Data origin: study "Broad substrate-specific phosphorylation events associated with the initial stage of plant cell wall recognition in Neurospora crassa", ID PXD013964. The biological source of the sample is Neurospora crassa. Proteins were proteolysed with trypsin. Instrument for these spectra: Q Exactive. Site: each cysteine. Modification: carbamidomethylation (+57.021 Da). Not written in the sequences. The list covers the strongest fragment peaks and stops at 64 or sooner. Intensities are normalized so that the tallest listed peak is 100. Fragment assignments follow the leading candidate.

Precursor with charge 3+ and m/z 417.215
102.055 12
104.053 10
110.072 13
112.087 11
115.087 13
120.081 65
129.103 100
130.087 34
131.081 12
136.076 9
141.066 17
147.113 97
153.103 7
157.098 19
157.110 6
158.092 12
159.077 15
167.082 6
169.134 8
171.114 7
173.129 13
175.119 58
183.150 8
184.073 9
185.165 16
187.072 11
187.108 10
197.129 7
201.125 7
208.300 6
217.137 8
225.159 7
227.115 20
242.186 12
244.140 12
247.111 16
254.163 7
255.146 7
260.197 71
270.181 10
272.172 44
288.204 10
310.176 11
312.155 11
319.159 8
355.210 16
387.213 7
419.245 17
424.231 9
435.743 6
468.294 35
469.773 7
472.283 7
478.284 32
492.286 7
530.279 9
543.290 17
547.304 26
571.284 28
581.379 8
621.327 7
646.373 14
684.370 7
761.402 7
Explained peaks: y1 +R at 175.119, y2 +P at 272.172, b2 +SR at 244.140, b5 +PTE at 571.284, b6 +L at 684.370, y1-H2O at 157.110, y1-NH3 at 158.092, y2-H2O at 254.163, y2-NH3 at 255.146, y3-H3PO4 at 355.210, y4-H3PO4 at 468.294, y5-H3PO4 at 581.379, b2-NH3 at 227.115, b4-H2O at 424.231, a5 at 543.290, Imm-E at 102.055, Imm-R-NH3 at 112.087
Assignment: SRPTELLT[Phospho]PR (confidence 0.99)
Modifications: phosphorylation on T8 | Monoisotopic mass: 1248.6228 Da | Explained intensity: 27% | Backbone bonds with an ion: 5 of 9 | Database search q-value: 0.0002 | Source protein: DH domain-containing protein (NCU10282, A7UW66) | Protein positions: 1962-1971 | Taxon: Neurospora crassa